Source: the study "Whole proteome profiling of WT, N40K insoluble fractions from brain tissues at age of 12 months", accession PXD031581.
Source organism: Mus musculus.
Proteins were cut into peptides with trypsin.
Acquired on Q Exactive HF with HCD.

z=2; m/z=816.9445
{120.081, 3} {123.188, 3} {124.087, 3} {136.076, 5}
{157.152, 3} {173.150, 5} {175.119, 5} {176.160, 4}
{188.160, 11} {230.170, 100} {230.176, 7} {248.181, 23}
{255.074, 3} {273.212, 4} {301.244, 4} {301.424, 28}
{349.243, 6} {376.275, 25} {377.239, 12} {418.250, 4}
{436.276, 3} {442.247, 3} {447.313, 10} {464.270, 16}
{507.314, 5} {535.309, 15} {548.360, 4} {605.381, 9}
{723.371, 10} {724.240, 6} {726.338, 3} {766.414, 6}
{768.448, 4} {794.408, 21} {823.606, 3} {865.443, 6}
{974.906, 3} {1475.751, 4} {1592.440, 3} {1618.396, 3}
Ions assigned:
- Imm-F, 120.081
- Imm-Y, 136.076
- intact tag, 230.170
- a_1, 349.243
- y_1, 376.275
- b_1, 377.239
- a_2, 436.276
- y_2, 447.313
- b_2, 464.270
- a_3, 507.314
- b_3, 535.309
- y_3, 548.360
- y_4, 605.381
- b_5, 723.371
- a_6, 766.414
- y_5, 768.448
- b_6, 794.408
- b_7, 865.443
Putative IDs:
  [+229.1629]-FSAMGAAYGTAK[+229.1629]	near certain, 99%
Modifications: a TMT 6/10/11-plex tag on the N-terminus and a TMT 6/10/11-plex tag on K12 | Formula: C68[13C]8H119N15[15N]2O20S | Calculated mass: 1631.8747 Da | Error: -0.2 ppm | Bonds covered: 10 of 11 | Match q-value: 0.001